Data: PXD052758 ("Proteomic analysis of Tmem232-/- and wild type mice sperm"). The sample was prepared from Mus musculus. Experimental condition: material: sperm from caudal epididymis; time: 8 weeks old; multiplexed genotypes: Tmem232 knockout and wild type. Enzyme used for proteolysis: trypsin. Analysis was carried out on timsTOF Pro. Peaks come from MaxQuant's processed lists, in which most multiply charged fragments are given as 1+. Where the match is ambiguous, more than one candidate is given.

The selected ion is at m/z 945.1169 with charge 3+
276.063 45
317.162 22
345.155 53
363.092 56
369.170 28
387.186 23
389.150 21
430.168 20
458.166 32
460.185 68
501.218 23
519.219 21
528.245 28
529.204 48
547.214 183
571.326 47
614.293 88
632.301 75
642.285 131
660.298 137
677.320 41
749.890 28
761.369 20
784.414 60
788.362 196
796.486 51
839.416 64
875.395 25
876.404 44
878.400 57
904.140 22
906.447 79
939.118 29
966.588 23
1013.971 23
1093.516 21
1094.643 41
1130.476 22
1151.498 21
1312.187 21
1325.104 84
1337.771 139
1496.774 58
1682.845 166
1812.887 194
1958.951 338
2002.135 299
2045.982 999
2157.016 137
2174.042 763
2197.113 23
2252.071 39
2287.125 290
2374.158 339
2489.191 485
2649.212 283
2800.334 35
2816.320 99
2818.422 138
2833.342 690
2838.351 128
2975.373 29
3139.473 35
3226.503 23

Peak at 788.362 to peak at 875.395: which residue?
gap=87.033; residue=serine (S); residue mass=87.032

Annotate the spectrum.
276.06 int(C(+57.02)D) | 317.16 a3 | 345.16 b3 | 389.15 int(LC(+57.02)D) | 460.19 b4 | 519.22 a5 | 529.20 b5-H2O | 547.21 b5 | 571.33 y4 | 642.29 b6-H2O | 660.30 b6 | 784.41 y13(2+) | 788.36 b7 | 796.49 y6 | 875.40 b8 | 906.45 y15(2+) | 939.12 p-H2O(3+) | 966.59 y8 | 1094.64 y9 | 1151.50 b10 | 1325.10 y22(2+) | 1496.77 y12 | 1682.85 y14 | 1958.95 y16 | 2045.98 y17 | 2157.02 y18-NH3 | 2174.04 y18 | 2287.13 y19 | 2374.16 y20 | 2489.19 y21 | 2649.21 y22 | 2833.34 p

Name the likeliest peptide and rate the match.
ALC(+57.02)DSLQSFEDAC(+57.02)QNQGLKPPIWR (0.99)